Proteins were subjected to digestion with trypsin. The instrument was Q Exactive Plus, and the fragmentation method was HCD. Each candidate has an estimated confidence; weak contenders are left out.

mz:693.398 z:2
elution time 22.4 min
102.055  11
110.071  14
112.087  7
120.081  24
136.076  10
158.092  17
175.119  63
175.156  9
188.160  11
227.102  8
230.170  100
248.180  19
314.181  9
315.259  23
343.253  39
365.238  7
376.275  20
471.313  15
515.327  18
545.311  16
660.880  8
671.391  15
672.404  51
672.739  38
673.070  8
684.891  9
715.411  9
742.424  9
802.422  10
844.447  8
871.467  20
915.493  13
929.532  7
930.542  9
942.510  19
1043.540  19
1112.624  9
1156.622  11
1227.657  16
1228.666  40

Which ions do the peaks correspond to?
{"102.055": "immonium E", "112.087": "immonium R-NH3", "158.092": "y1-NH3", "175.119": "y1", "230.170": "whole tag", "314.181": "y3-NH3", "315.259": "a1", "343.253": "b1", "471.313": "b2", "515.327": "y5", "671.391": "b4", "684.891": "p-NH3 2+", "715.411": "y7", "742.424": "b5", "844.447": "y8", "871.467": "b6", "915.493": "y9", "942.510": "b7", "1043.540": "y10", "1112.624": "b9"}

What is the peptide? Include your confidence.
(+229.16)-LQAEAEALGVR (99%)

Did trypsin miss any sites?
No site was missed.

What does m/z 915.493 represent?
The signal at m/z 915.493 corresponds to y9, namely the last 9 residues (AEAEALGVR), charge 1+.

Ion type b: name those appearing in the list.
b1, b2, b4, b5, b6, b7 and b9.

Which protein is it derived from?
Uncharacterized protein (EKJ_08550, A0A3T1CGE9), residues 296 to 306 (other genes whose proteins hold it: 1).